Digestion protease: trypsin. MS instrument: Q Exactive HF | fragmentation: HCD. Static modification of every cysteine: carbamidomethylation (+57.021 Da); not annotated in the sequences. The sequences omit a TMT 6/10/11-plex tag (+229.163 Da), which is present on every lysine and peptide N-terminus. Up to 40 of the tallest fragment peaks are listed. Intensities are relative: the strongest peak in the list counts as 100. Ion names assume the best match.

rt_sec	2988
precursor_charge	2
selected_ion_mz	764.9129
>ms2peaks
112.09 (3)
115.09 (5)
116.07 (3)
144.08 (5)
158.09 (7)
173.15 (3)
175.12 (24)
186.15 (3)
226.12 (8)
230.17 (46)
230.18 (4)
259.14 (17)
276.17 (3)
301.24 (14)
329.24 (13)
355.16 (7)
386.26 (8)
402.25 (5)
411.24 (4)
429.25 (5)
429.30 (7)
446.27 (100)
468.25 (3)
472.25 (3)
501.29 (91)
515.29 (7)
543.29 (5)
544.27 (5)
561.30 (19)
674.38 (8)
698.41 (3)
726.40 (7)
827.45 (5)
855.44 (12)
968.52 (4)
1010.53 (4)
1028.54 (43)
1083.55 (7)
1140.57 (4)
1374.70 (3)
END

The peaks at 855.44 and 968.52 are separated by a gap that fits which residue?
With a residue mass of 113.08, leucine or isoleucine (L/I) matches the gap of 113.08.

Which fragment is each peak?
112.09: R-NH3 immonium, 158.09: y1-NH3, 175.12: y1, 226.12: int(PQ), 230.17: whole tag, 259.14: y2-NH3, 276.17: y2, 301.24: a1, 329.24: b1, 355.16: int(PQE), 386.26: b2, 429.25: y4-NH3, 446.27: y4, 468.25: int(PQEL), 501.29: b3, 543.29: y5-H2O, 544.27: y5-NH3, 561.30: y5, 674.38: y6, 698.41: a5, 726.40: b5, 827.45: a6, 855.44: b6, 968.52: b7, 1010.53: y9-H2O, 1028.54: y9, 1083.55: b8, 1140.57: b9

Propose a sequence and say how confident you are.
VGDPQELN[Deamidated]GITR
Assignment confidence: secure